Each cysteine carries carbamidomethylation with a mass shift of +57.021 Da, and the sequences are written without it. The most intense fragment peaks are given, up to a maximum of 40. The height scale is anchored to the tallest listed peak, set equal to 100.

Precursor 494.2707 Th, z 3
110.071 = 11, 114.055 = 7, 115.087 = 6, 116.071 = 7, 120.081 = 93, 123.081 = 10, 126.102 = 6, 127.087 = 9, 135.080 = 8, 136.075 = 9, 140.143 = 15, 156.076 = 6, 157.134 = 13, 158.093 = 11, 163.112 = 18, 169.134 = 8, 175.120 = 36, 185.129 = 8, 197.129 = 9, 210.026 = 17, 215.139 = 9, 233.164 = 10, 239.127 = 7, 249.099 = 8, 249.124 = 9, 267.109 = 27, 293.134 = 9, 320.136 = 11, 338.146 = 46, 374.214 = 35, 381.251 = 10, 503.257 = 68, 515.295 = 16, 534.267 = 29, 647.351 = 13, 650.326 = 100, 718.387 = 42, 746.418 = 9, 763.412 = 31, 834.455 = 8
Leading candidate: EHAPVLALFEQAR - 0.99
Modifications: none
Formula: C67H105N19O19
Error: +4.6 ppm
Bonds covered: 9 of 12
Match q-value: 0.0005
Order not fixed by the main ion series: E1-H2, P4-V5, Q11-A12
Identified fragments: immonium H at 110.071 | immonium F at 120.081 | internal LA-CO at 157.134 | y1-NH3 at 158.093 | internal PV-CO at 169.134 | y1 at 175.120 | internal LA at 185.129 | internal PV at 197.129 | b2-H2O at 249.099 | b2 at 267.109 | b3-H2O at 320.136 | b3 at 338.146 | y3 at 374.214 | internal APVL at 381.251 | y4 at 503.257 | y9-NH3 2+ at 515.295 | b5 at 534.267 | b6 at 647.351 | y5 at 650.326 | b7 at 718.387 | y6 at 763.412

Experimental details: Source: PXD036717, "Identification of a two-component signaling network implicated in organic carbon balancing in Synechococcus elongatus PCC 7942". The sample was sourced from Synechococcus elongatus PCC 7942 = FACHB-805. Experimental condition: strain: PCC 7942; material: cells; genotype: sucrose export strain (CscB-SPS); extract: streptavidin-enriched biotinylated proteins; comparison: NblS-APEX2 bait versus parent strain without fusion. Proteins were digested with trypsin. Instrument = Q Exactive. The peak lists were processed by MaxQuant, which moves fragments of known charge to their 1+ m/z.